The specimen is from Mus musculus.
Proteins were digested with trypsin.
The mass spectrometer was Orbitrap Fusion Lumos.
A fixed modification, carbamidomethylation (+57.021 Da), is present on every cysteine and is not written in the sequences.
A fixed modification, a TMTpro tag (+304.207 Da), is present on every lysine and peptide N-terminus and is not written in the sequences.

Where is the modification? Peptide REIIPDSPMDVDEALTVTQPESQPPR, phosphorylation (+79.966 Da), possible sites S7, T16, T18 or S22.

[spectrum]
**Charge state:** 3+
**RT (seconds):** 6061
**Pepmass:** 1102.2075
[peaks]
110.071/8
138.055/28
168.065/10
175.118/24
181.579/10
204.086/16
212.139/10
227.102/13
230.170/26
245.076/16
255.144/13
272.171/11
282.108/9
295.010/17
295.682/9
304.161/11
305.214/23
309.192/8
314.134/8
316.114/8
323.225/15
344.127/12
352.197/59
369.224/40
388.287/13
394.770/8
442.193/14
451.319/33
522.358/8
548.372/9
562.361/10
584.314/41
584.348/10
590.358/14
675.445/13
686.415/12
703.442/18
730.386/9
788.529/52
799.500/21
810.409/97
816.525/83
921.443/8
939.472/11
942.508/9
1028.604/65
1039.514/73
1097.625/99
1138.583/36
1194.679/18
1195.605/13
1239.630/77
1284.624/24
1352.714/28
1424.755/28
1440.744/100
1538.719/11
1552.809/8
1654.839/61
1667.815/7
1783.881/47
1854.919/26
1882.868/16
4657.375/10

The site is S7, and the peptide is written REIIPDS(+79.97)PMDVDEALTVTQPESQPPR. For b7+ at 1195.605, y11+ at 1239.630 and y12+ at 1352.714, S7 gives a match and placement on T16 gives none. S7 fits y9+ at 1039.514, y10+ at 1138.583 and y11+ at 1239.630; the alternative, T18, fails to. S7 accounts for y7+ at 810.409, y9+ at 1039.514 and y11+ at 1239.630, which S22 cannot do.

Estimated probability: 99%
Peak labels: 175.12: y1+, 227.10: internal PE, 245.08: internal DE, 255.14: y2-NH3+, 272.17: y2+, 295.68: b2++, 305.21: whole tag, 314.13: internal PES, 316.11: internal DEA, 344.13: internal PMD, 352.20: y3-NH3+, 369.22: y3+, 442.19: internal QPES, 562.36: a2+, 584.31: y5+, 590.36: b2+, 675.45: a3+, 686.42: b3-NH3+, 703.44: b3+, 788.53: a4+, 799.50: b4-NH3+, 810.41: y7+, 816.53: b4+, 921.44: y8-NH3+, 1028.60: b6+, 1039.51: y9+, 1097.63: b7-H3PO4+, 1138.58: y10+, 1194.68: b8-H3PO4+, 1195.61: b7+, 1239.63: y11+, 1352.71: y12+, 1440.74: b10-H3PO4+, 1538.72: b10+, 1654.84: b12-H3PO4+, 1667.82: y15+, 1783.88: b13-H3PO4+, 1854.92: b14-H3PO4+